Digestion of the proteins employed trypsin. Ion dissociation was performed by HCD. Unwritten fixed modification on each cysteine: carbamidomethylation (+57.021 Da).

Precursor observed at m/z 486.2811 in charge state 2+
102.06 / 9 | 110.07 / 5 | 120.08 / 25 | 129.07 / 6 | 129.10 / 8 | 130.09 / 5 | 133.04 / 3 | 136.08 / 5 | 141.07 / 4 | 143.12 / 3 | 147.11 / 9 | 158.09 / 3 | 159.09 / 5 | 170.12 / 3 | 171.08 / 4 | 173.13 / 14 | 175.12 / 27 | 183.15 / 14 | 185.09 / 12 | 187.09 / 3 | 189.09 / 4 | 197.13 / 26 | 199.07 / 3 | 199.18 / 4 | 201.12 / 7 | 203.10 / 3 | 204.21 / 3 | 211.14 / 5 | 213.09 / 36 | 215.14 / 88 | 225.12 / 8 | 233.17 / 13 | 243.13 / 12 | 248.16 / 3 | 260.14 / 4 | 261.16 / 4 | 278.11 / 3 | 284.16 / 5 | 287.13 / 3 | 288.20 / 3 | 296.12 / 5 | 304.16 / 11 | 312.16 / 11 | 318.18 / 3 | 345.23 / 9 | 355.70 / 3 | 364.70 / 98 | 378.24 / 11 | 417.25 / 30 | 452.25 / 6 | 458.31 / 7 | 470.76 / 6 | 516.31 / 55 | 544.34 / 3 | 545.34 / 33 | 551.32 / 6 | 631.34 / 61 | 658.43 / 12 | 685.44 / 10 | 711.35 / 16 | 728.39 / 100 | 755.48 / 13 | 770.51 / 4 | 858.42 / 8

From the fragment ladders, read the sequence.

The precursor at m/z 486.2811, charge 2+, has a neutral mass of 970.548 Da.

The y series is read from the C-terminus and starts from water plus a proton (19.018):
y1 175.12: +156.10 = R
y2 288.20: +113.08 = L/I
y3 345.23: +57.03 = G
y4 458.31: +113.08 = L/I
y5 545.34: +87.03 = S
y6 658.43: +113.09 = L/I
y7 755.48: +97.05 = P
MH+ - last y ion: 216.07 = a gap (could be D + T, or E + S, in either order)

Partial sequence: <216.07>PLSLGLR. L stands for leucine or isoleucine, which have the same mass.

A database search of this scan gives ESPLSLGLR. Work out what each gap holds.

216.07: ES, 216.075 by calculation
The whole peptide comes to 970.545 Da, against 970.548 measured.

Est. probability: 0.99
Annotated peaks: 175.12 (y1) | 288.20 (y2) | 345.23 (y3) | 458.31 (y4) | 545.34 (y5) | 658.43 (y6) | 755.48 (y7) | 378.24 (y7 2+) | 158.09 (y1-NH3) | 199.07 (b2-H2O) | 296.12 (b3-H2O) | 102.06 (a1) | 189.09 (a2)
Another precursor seems to contribute: ELPDVLER (2+), giving 243.13 (b2) | 304.16 (y2) | 417.25 (y3) | 516.31 (y4) | 631.34 (y5) | 728.39 (y6)